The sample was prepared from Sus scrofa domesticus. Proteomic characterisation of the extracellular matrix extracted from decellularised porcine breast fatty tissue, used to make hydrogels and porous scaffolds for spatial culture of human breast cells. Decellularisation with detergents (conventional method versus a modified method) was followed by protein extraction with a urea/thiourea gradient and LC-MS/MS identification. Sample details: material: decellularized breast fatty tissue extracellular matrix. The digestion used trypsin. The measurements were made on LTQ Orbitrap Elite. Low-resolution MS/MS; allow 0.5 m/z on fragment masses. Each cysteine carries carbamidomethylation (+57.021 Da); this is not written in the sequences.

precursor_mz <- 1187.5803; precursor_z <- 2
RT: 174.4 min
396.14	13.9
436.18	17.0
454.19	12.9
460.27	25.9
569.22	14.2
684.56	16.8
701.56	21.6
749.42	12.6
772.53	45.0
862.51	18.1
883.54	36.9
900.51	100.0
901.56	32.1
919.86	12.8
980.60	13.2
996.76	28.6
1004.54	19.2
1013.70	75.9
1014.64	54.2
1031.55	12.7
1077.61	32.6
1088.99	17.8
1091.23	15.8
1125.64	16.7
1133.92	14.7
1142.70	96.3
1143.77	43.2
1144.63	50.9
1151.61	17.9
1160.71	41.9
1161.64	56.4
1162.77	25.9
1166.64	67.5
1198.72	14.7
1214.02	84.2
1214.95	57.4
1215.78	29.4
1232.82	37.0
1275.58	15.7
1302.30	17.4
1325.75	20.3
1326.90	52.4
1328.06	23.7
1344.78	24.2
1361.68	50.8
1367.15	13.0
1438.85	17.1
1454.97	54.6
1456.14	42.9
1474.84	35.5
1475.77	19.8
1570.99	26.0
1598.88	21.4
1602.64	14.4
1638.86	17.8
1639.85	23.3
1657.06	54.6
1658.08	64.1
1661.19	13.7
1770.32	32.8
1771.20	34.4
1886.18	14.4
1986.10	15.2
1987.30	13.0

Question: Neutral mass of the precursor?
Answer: Multiplying (m/z − 1.00728) by 2 gives a neutral mass of 2373.146 Da.

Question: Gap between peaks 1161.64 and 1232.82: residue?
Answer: Here the gap is 71.18, a match for alanine (A) with its residue mass of 71.04.

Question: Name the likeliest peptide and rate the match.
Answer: EGDSTDLSDQIAELQAQIAELK
ID confidence: confident

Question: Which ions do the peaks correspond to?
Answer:
| m/z | ion |
|---|---|
| 460.27 | y(4) |
| 684.56 | y(6)-NH3 |
| 701.56 | y(6) |
| 772.53 | y(7) |
| 900.51 | y(8) |
| 901.56 | y(8) isotope |
| 996.76 | y(9)-NH3 |
| 1013.70 | y(9) |
| 1014.64 | y(9) isotope |
| 1031.55 | b(10)-NH3 |
| 1125.64 | y(10)-NH3 |
| 1142.70 | y(10) |
| 1143.77 | y(10) isotope |
| 1144.63 | b(11)-NH3 |
| 1161.64 | b(11) |
| 1162.77 | b(11) isotope |
| 1214.02 | y(11) |
| 1214.95 | y(11) isotope |
| 1232.82 | b(12) |
| 1326.90 | y(12) |
| 1328.06 | y(12) isotope |
| 1344.78 | b(13)-NH3 |
| 1361.68 | b(13) |
| 1454.97 | y(13) |
| 1456.14 | y(13) isotope |
| 1474.84 | b(14) |
| 1475.77 | b(14) isotope |
| 1602.64 | b(15) |
| 1657.06 | y(15) |
| 1658.08 | y(15) isotope |
| 1770.32 | y(16) |
| 1771.20 | y(16) isotope |
| 1986.10 | b(19) or y(18) |